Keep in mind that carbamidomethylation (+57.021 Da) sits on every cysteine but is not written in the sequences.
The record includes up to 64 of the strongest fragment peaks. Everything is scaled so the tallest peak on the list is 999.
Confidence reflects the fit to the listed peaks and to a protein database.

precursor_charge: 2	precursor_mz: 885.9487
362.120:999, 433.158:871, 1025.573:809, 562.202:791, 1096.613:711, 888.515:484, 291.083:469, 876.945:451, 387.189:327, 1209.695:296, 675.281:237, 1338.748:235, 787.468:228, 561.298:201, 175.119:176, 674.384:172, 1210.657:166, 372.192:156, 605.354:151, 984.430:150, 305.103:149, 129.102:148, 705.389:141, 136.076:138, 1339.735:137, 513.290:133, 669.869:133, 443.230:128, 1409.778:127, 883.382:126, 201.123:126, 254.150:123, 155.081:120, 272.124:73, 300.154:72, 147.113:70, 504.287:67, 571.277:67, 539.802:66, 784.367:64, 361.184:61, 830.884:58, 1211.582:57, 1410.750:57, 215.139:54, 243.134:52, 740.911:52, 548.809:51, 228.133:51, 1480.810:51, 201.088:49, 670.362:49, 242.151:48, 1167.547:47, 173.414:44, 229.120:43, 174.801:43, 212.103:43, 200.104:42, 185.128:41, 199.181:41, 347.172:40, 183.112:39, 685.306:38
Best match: (+27.99)-MMAAELAHTLLSLGER
Confidence: 0.90
Could also be: none
PTMs: formylation on the N-terminus
Chemical formula: C75H127N21O24S2
Theoretical neutral mass: 1769.8804 Da
Mass error: +1.4 ppm
Bond coverage: 12 of 15
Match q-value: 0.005
Protein match: Myosin light chain alkali (PSYICH_LOCUS12988, A0A9P0GK47)
Location: 101-116
Species: Psylliodes chrysocephalus
Observed mass: 1769.883 Da
Stretches of unproven order: M1-M2, S12-L13, G14-E15
Ion assignments:
362.120 b3
433.158 b4
1025.573 y9
562.202 b5
1096.613 y10
888.515 y8
291.083 b2
876.945 precursor-H2O 2+
387.189 int SLGE
1209.695 y11
675.281 b6
1338.748 y12
787.468 y7
561.298 y5
175.119 y1
674.384 y6
605.354 y11 2+
984.430 b9
705.389 y13 2+
513.290 y9 2+
669.869 y12 2+
1409.778 y13
883.382 b8
201.123 int LS
272.124 int AAE
300.154 int LGE
504.287 y9-H2O 2+
539.802 y10-H2O 2+
361.184 y3
215.139 int TL
243.134 int EL
740.911 y14 2+
548.809 y10 2+
1480.810 y14
201.088 int AE
185.128 int LA
183.112 int LS-H2O

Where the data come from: This one is from Psylliodes chrysocephalus. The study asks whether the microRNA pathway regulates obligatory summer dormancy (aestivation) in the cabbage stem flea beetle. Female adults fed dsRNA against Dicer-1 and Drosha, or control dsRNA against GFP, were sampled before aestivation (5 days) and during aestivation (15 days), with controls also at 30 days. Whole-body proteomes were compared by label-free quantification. Sample details: material: whole body, adult females (pool of 4). Digestion protease: trypsin. Acquired on Q Exactive with HCD.